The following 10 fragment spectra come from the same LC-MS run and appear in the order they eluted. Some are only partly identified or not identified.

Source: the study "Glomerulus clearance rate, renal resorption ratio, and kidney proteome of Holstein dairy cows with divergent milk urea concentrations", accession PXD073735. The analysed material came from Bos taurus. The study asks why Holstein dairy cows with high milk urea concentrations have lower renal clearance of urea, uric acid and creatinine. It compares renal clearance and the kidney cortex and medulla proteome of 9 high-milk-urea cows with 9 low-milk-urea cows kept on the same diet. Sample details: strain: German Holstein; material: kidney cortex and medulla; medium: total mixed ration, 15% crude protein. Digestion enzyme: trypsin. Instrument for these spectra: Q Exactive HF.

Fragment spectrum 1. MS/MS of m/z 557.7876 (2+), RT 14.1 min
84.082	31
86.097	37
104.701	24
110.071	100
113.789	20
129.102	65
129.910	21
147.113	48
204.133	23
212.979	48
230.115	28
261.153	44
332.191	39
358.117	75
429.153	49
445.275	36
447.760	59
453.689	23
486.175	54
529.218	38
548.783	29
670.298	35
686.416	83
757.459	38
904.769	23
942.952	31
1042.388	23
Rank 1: M(+15.99)GH(+15.99)AGAIIAGGK
Assignment confidence: about even, 60%
Fragment annotation: imm(H) (110.071), y(8) (686.416), b(3) (358.117), y(1)-H2O (129.102), b(5) (486.175), b(4) (429.153), y(1) (147.113), y(3) (261.153), y(4) (332.191), y(9) (757.459), imm(L/I) (86.097), y(5) (445.275), b(7) (670.298), imm(K-NH3) (84.082), prec-H2O^2 (548.783), y(2) (204.133)

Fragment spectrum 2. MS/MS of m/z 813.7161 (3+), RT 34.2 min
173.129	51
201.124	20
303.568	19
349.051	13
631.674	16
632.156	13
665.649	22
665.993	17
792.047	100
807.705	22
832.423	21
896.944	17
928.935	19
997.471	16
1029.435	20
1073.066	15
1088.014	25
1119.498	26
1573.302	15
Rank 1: SLEDHEAM(+15.99)RPLEEENQEPLR with an M+1 precursor
Assignment confidence: about even, 60%
Fragment annotation: prec-CH4SO^3 (792.047), a(2) (173.129), y(18)^2 (1119.498), prec-NH3^3 (807.705), b(2) (201.124), y(15)^2 (928.935), y(15)-CH4SO^2 (896.944), y(16)^2 (997.471)

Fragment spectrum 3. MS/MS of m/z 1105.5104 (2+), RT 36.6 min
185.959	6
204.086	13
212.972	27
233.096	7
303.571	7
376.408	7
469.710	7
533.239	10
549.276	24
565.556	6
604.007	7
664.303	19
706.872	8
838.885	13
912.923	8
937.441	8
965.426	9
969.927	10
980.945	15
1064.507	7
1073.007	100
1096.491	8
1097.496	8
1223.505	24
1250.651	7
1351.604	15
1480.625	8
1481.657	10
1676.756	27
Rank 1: ALSNM(+15.99)PVEKEESVDDTWSR with an M+1 precursor
Assignment confidence: highly likely, 90%
Explained intensity: 61%
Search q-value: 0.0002
Fragment annotation: prec-CH4SO^2 (1073.007), y(14) (1676.756), y(10) (1223.505), y(4) (549.276), y(5) (664.303), y(11) (1351.604), y(14)^2 (838.885), b(5) (533.239), y(8) (965.426), y(12) (1480.625), prec-NH3^2 (1096.491)

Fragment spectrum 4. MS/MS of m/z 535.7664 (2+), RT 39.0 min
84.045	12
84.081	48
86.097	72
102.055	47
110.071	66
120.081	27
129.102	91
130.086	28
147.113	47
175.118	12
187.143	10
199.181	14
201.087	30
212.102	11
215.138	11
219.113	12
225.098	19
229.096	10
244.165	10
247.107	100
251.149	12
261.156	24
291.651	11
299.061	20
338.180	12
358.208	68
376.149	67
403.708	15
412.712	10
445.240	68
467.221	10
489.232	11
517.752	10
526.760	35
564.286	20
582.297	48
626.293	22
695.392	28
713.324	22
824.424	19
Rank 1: (+27.99)-FAELHSPNK
Assignment confidence: highly likely, 90%
Explained intensity: 91%
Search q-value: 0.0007
Fragment annotation: b(2) (247.107), y(1)-H2O (129.102), imm(L/I) (86.097), y(4) (445.240), y(3) (358.208), b(3) (376.149), imm(H) (110.071), imm(K-NH3) (84.081), y(5) (582.297), y(1) (147.113), imm(E) (102.055), prec-H2O^2 (526.760), internal AE (201.087), y(1)-NH3 (130.086), imm(F) (120.081), y(2) (261.156), b(6) (713.324), b(5) (626.293), y(5)-H2O (564.286), internal HS (225.098), y(7) (824.424), y(7)-H2O^2 (403.708), a(2) (219.113), internal LH (251.149), internal LHS (338.180), imm(E-H2O) (84.045), internal PN (212.102), y(5)^2 (291.651), b(4) (489.232), y(7)^2 (412.712), internal ELHS (467.221), b(2)-H2O (229.096)

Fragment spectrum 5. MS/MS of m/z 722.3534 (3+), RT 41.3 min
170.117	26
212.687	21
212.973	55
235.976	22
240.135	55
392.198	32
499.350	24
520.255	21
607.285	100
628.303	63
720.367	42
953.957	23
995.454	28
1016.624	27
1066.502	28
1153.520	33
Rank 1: ASVPTIQDQASAM(+15.99)QLSQC(+71.04)AK with an M+1 precursor
Assignment confidence: highly likely, 90%
Explained intensity: 60%
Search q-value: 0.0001
Fragment annotation: y(5) (607.285), b(3)-H2O (240.135), y(6) (720.367), y(10) (1153.520), y(3) (392.198), y(9) (1066.502), y(8) (995.454), y(17)^2 (953.957), y(4) (520.255)

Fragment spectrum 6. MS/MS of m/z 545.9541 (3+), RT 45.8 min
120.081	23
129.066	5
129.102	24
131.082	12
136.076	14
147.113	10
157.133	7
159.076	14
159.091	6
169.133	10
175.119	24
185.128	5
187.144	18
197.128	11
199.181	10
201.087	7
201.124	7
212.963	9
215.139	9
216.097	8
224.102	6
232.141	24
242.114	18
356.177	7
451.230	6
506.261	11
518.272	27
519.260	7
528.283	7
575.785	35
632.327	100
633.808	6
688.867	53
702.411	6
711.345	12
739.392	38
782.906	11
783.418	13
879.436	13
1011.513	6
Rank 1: ASTLIDRPAPYFER
Assignment confidence: more likely than not, 75%
Fragment annotation: y(10)^2 (632.327), y(11)^2 (688.867), y(12)^2 (739.392), y(9)^2 (575.785), y(8)^2 (518.272), y(1) (175.119), imm(F) (120.081), b(3)-H2O (242.114), internal TL-CO (187.144), imm(Y) (136.076), b(2) (159.076), y(7) (879.436), y(5) (711.345), a(2) (131.082), y(13)^2 (782.906), internal TL-H2O (197.128), internal TL (215.139), y(5)^2 (356.177), y(3) (451.230)

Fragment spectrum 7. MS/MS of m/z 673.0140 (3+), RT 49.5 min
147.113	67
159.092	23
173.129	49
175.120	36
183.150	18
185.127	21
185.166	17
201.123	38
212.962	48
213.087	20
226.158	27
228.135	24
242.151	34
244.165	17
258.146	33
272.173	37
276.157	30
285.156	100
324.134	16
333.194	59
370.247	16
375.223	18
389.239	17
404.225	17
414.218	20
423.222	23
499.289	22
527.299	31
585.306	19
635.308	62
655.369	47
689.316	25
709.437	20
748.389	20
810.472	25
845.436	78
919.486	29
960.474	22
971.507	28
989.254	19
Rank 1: ISPKGVDIVM(+15.99)DPLGGSDTAK with an M+1 precursor
Assignment confidence: highly likely, 90%
Explained intensity: 36%
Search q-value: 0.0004
Fragment annotation: y(9) (845.436), y(1) (147.113), y(7) (635.308), a(2) (173.129), b(2) (201.123), b(5)^2 (242.151), b(8) (810.472), internal LGG (228.135), y(9)^2 (423.222), y(10) (960.474), y(8) (748.389), y(9)-H2O^2 (414.218)

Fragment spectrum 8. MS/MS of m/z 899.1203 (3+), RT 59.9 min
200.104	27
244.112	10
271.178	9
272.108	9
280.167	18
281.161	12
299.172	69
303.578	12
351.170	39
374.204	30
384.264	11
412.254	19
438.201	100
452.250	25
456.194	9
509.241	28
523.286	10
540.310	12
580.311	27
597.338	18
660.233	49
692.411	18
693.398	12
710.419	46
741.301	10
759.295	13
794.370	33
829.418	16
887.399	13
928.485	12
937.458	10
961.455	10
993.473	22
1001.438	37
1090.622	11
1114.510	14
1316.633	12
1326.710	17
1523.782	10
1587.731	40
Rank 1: QAVLGAGLPISTPC(+71.04)TTINKVC(+47.98)ASGM(+15.99)K
Assignment confidence: highly likely, 90%
Explained intensity: 87%
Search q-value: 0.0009
Fragment annotation: y(4) (438.201), b(3) (299.172), y(6) (660.233), b(8) (710.419), y(14) (1587.731), y(3) (351.170), y(9) (1001.438), y(14)^2 (794.370), y(4)-CH4SO (374.204), y(5) (509.241), b(2) (200.104), b(7)-NH3 (580.311), b(5)-NH3 (452.250), y(18)^2 (993.473), b(4) (412.254), b(8)-H2O (692.411), b(7) (597.338), y(10) (1114.510), y(7) (759.295), y(8) (887.399), b(6) (540.310), b(8)-NH3 (693.398), b(3)-H2O (281.161), y(12) (1316.633), a(4) (384.264), b(12)-H2O (1090.622), y(7)-H2O (741.301), b(6)-NH3 (523.286), internal PC(+71.04)-CO (244.112), a(3) (271.178), internal PC(+71.04) (272.108)

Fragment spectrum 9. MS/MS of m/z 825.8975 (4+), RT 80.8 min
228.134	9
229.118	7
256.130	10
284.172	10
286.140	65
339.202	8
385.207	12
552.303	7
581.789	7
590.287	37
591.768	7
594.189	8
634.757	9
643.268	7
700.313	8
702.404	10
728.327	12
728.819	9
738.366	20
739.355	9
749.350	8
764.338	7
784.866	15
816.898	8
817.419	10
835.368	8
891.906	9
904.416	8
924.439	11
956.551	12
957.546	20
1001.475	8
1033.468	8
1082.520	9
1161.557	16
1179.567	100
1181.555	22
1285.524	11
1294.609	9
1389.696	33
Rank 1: DVAVSFYHFDLM(+15.99)NNLQPLPGTWGEYLEK with an M+1 precursor
Assignment confidence: highly likely, 85%
Explained intensity: 61%
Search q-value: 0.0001
Fragment annotation: y(10) (1179.567), b(3) (286.140), y(10)^2 (590.287), y(12) (1389.696), y(6) (738.366), y(10)-H2O (1161.557), b(4) (385.207), y(7) (924.439), internal PGT (256.130), b(15)^2 (891.906), y(9) (1082.520), internal NL (228.134), b(11) (1294.609), b(14)^2 (835.368), internal LQP (339.202), internal DL (229.118), y(4) (552.303)

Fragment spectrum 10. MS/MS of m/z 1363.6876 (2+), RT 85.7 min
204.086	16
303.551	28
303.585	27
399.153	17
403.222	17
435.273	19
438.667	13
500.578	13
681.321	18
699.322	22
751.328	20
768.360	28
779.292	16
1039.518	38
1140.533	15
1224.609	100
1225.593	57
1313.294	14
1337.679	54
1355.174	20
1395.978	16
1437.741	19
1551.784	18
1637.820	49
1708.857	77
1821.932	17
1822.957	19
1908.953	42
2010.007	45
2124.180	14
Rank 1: QDATSTITSIASNVIGQSLAW(+31.99)DFIR
Assignment confidence: about even, 40%
Fragment annotation: y(10) (1224.609), y(15) (1708.857), y(11) (1337.679), y(14) (1637.820), y(18) (2010.007), y(17) (1908.953), y(8) (1039.518), y(5) (768.360), b(7)-H2O (699.322), prec-NH3^2 (1355.174), y(5)-NH3 (751.328), y(3) (435.273), b(4)-NH3 (399.153), y(16) (1821.932)